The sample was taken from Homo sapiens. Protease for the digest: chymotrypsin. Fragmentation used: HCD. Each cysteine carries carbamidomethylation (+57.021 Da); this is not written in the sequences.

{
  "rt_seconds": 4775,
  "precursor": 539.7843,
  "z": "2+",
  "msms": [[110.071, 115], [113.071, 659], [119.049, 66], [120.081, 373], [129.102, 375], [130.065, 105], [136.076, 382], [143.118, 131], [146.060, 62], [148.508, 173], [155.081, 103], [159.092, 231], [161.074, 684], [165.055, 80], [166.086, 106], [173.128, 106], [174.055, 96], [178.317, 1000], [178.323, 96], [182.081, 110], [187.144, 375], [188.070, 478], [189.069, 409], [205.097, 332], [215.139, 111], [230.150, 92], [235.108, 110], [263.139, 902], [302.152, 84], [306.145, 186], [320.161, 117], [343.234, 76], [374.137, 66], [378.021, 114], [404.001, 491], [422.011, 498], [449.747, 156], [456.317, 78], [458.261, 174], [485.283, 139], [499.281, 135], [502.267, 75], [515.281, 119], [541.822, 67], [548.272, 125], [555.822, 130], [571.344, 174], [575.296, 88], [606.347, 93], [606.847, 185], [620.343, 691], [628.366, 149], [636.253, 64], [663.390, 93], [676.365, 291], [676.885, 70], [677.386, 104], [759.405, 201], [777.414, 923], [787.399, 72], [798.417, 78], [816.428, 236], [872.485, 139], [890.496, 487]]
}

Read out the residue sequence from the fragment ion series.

Neutral mass 1077.554 Da (precursor m/z 539.7843, 2+).

Start at 19.018 (water plus a proton) and follow the y series from the C-terminus:
y1 166.086: +147.068 = F
y2 263.139: +97.053 = P
y3 320.161: +57.022 = G
y5 548.272: +228.111 = a mass that would fit D + L/I, or E + V, or M + P
y6 676.365: +128.093 = K
y7 777.414: +101.049 = T
y8 890.496: +113.082 = L/I
Remaining mass between the last y ion and MH+: 188.07 = a mass that would fit G + M, or S + T

Reading the b ions from the N-terminus, with a proton (1.007) as the start:
b2 189.069: +188.062 = a mass that would fit G + M, or S + T
b3 302.152: +113.083 = L/I
b(n) 759.405: +457.253 = a gap (residues unknown)
b(n) 816.428: +57.023 = G
Last b -> MH+ - H2O (whole peptide): 244.12 = a mass that would fit F + P, or L/I + M

So far the sequence reads [gap 188.062]LTK[gap 228.111]GPF, with masses in place of the unread parts. Read L as L or I.

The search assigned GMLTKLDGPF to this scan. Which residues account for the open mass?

188.062 = GM (calculated 188.062)
228.111 = LD (calculated 228.111)
Whole peptide: calculated 1077.553 Da, measured 1077.554.

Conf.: 99%
Interpreted peaks:
120.081,Imm-F
161.074,a2
166.086,y1
189.069,b2
263.139,y2
302.152,b3
320.161,y3
343.234,int. LTK
456.317,int. LTKL
458.261,int. TKLD
502.267,y9-H2O++
548.272,y5
676.365,y6
759.405,b7
777.414,y7
798.417,b8-H2O
816.428,b8
872.485,y8-H2O
890.496,y8